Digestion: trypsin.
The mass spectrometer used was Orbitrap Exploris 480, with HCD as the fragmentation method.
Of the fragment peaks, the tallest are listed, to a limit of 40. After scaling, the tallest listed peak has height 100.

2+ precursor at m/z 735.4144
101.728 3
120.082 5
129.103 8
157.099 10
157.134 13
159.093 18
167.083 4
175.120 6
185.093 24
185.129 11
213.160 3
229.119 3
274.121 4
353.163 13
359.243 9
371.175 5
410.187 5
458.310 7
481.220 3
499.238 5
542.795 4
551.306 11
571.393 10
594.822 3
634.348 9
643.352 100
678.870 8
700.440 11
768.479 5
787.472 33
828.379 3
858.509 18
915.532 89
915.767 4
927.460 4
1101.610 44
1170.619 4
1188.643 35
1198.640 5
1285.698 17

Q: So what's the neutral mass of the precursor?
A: 1468.814 Da, which is the difference m/z − 1.00728 multiplied by 2.

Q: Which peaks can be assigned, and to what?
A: 175.120 is y1 +R, 359.243 is y3 +AL, 458.310 is y4 +V, 571.393 is y5 +L, 700.440 is y6 +E, 787.472 is y7 +S, 858.509 is y8 +A, 915.532 is y9 +G, 1101.610 is y10 +W, 551.306 is y10²⁺, 1188.643 is y11 +S, 594.822 is y11²⁺, 1285.698 is y12 +P, 643.352 is y12²⁺, 678.870 is y13²⁺ +A, 185.129 is b2 +LA, 542.795 is y10-NH3²⁺, 634.348 is y12-H2O²⁺, 157.134 is a2, 157.099 is internal-PS-CO, 167.083 is internal-PS-H2O, 185.093 is internal-PS, 213.160 is internal-LV, 274.121 is internal-SW, 353.163 is internal-PSW-H2O, 371.175 is internal-PSW, 159.093 is imm(W)

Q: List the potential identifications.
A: LAPSWGASELVALR
Probability: 99%

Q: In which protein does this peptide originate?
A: YkuD domain-containing protein (C3Y92_09705, A0A4P6HJU0, Solidesulfovibrio carbinolicus), residues 262 to 275.

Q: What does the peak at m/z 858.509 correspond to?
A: m/z 858.509, ion y8, the last 8 residues (ASELVALR), charge 1+.

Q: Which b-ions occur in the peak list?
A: b2.